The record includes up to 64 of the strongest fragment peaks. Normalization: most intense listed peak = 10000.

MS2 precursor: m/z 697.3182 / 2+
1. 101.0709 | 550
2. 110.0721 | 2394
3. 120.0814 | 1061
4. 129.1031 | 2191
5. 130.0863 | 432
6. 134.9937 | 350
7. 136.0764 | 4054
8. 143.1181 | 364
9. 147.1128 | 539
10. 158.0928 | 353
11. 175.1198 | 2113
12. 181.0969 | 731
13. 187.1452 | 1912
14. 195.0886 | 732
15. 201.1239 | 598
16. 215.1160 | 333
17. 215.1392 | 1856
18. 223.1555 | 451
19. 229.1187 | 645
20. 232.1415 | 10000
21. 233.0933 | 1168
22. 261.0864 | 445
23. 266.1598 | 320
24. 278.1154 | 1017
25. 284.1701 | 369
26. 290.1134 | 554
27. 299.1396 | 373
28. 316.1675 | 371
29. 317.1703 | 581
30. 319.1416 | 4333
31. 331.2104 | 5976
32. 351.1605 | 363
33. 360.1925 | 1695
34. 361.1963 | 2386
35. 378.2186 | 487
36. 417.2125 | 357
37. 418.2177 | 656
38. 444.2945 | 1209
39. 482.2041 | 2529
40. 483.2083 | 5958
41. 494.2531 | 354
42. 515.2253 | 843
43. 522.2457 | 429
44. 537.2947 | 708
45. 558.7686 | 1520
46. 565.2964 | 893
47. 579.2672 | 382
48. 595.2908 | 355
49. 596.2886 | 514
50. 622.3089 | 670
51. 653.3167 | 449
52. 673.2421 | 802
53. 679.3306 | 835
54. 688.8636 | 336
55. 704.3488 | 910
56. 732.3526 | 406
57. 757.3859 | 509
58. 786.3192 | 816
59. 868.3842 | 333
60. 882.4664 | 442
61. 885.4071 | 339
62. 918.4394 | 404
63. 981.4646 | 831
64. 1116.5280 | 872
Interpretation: YNPTWHC(triox)IVGR
Reliability: fairly high
Molecular formula: C61H88N18O18S
Error: -1.9 ppm
Matched intensity: 42%
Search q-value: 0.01
Order not shown by the fragments: Y1-N2, P3-W5
Fragment matches: y2 = 232.14 | y3 = 331.21 | Imm-Y = 136.08 | Imm-H = 110.07 | y1 = 175.12 | y9²⁺ = 558.77 | y4 = 444.29 | b2 = 278.12 | y9 = 1116.53 | int PTWHC(triox) = 673.24 | b2-NH3 = 261.09 | int PTWH = 522.25 | y6 = 732.35 | y5 = 595.29 | y1-NH3 = 158.09 | y2-NH3 = 215.12

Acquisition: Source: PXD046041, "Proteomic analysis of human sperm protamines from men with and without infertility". Derived from Homo sapiens. The digesting enzyme was trypsin. Tandem mass spectra were obtained on Orbitrap Fusion Lumos.